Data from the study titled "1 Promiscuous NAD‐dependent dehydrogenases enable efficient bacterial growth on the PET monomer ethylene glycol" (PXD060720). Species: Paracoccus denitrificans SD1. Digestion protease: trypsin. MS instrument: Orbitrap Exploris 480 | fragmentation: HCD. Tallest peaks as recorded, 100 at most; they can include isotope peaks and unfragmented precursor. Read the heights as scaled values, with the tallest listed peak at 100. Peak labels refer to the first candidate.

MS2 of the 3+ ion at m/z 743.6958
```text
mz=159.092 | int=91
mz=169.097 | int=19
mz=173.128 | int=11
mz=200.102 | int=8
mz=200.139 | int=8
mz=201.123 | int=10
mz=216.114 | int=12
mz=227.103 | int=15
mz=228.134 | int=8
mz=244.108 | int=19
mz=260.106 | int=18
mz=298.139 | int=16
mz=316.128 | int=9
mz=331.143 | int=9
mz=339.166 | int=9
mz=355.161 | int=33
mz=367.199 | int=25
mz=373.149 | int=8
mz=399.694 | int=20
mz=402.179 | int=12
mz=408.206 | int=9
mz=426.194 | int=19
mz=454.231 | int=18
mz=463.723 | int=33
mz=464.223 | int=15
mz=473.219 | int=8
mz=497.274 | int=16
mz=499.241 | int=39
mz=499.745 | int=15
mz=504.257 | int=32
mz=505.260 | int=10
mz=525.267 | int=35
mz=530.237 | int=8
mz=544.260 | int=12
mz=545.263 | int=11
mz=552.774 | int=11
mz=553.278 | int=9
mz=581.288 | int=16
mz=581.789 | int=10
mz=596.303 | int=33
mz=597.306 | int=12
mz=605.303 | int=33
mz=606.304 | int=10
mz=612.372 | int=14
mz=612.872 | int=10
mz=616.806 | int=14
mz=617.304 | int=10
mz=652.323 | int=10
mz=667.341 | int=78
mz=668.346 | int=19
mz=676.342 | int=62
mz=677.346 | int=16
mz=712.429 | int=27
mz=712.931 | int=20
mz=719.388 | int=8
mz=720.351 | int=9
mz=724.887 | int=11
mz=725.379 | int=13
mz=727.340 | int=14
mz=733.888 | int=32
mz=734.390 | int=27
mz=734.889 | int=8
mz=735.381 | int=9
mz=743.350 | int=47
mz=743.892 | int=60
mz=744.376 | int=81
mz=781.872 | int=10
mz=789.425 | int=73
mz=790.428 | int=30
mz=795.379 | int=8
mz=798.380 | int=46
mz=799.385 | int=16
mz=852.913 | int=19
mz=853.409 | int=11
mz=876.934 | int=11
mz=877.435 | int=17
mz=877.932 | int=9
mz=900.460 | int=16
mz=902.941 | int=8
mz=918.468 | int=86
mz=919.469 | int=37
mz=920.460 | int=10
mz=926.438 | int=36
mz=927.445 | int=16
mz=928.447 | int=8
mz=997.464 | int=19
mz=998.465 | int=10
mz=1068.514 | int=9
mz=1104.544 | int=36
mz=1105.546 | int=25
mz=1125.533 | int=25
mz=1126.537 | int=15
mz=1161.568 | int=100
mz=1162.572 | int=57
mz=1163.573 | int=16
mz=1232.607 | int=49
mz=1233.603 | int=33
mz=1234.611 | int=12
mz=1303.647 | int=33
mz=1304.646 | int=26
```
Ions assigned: 367.199 is y3 +GYK | 504.257 is y4 +H | 605.303 is y5 +T | 676.342 is y6 +A | 789.425 is y7 +I | 918.468 is y8 +E | 1104.544 is y9 +W | 552.774 is y9^2+ | 1161.568 is y10 +G | 581.288 is y10^2+ | 1232.607 is y11 +A | 616.806 is y11^2+ | 1303.647 is y12 +A | 652.323 is y12^2+ | 781.872 is y14^2+ +MQ | 852.913 is y16^2+ +AA | 169.097 is b2 +AP | 298.139 is b3 +E | 426.194 is b4 +Q | 525.267 is b5 +V | 596.303 is b6 +A | 667.341 is b7 +A | 798.380 is b8 +M | 926.438 is b9 +Q | 1068.514 is b11 +AA | 1125.533 is b12 +G | 900.460 is y8-18 | 544.260 is y9-17^2+ | 497.274 is a5 | 200.102 is internal-QA | 200.139 is internal-QV-28 | 216.114 is internal-GW-28 | 227.103 is internal-PE | 228.134 is internal-QV | 244.108 is internal-GW | 260.106 is internal-MQ | 316.128 is internal-WE | 331.143 is internal-AMQ | 355.161 is internal-PEQ | 373.149 is internal-GWE | 402.179 is internal-AAMQ | 454.231 is internal-PEQV | 159.092 is imm(W) | 505.260 is y4 iso1 | 553.278 is y9^2+ iso1 | 581.789 is y10^2+ iso1 | 597.306 is b6 iso1 | 606.304 is y5 iso1 | 617.304 is y11^2+ iso1 | 668.346 is b7 iso1 | 677.346 is y6 iso1 | 790.428 is y7 iso1 | 799.385 is b8 iso1 | 853.409 is y16^2+ iso1 | 919.469 is y8 iso1 | 927.445 is b9 iso1 | 928.447 is b9 iso2 | 1105.546 is y9 iso1 | 1126.537 is b12 iso1 | 1162.572 is y10 iso1 | 1163.573 is y10 iso2 | 1233.603 is y11 iso1 | 1234.611 is y11 iso2 | 1304.646 is y12 iso1
Candidate peptides:
1. APEQVAAMQAAGWEIATHGYK (possible)
2. PAEQVAAMQAAGWEIATHGYK (possible)
The order of two neighbouring residues is in doubt.